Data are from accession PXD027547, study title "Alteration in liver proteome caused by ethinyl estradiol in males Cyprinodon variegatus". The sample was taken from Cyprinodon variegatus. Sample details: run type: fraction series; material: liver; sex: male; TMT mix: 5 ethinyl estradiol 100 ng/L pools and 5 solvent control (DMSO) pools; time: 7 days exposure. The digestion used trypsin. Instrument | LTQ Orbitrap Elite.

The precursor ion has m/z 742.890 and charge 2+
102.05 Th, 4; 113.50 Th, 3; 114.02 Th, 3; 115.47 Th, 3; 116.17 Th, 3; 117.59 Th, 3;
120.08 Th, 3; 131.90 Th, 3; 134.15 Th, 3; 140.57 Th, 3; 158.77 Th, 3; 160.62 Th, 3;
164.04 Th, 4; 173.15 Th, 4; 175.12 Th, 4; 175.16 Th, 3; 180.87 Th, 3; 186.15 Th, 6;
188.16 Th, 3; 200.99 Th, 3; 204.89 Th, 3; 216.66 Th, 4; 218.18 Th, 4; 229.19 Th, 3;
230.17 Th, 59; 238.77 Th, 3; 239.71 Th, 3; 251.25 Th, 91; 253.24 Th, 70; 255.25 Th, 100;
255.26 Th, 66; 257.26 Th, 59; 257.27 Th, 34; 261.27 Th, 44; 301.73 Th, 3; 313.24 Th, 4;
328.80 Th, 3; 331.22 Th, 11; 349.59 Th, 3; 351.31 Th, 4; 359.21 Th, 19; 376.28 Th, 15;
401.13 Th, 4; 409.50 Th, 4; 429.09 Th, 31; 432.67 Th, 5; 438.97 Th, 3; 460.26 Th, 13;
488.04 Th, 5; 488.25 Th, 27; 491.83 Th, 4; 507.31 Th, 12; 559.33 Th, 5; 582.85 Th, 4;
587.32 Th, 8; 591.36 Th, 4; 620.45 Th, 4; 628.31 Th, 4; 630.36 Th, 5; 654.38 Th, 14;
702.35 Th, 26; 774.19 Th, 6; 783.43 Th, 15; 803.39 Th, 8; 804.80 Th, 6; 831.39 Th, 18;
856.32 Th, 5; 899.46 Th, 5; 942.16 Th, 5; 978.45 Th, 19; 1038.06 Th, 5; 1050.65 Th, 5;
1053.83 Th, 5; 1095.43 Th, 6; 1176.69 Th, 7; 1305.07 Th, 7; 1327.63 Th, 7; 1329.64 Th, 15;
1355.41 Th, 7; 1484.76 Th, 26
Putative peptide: [+229.1629]-EEVDEFMK[+229.1629]
Confidence: 0.99
Modified residues: a TMT 6/10/11-plex tag on the N-terminus and a TMT 6/10/11-plex tag on K8 | Chemical formula: C60[13C]8H107N11[15N]2O21S | Share of listed intensity explained: 29% | Protein match: Protein S100 (A0A3Q2DJY3) | Protein positions: 49-56 | Organism: Cyprinodon variegatus | Order taken from the database: none
Ion assignments:
mz,ion
102.05,immonium E
120.08,immonium F
230.17,whole tag
331.22,a1
359.21,b1
376.28,y1
460.26,a2
488.25,b2
507.31,y2
559.33,a3
587.32,b3
654.38,y3
702.35,b4
783.43,y4
803.39,a5
831.39,b5
978.45,b6
1484.76,precursor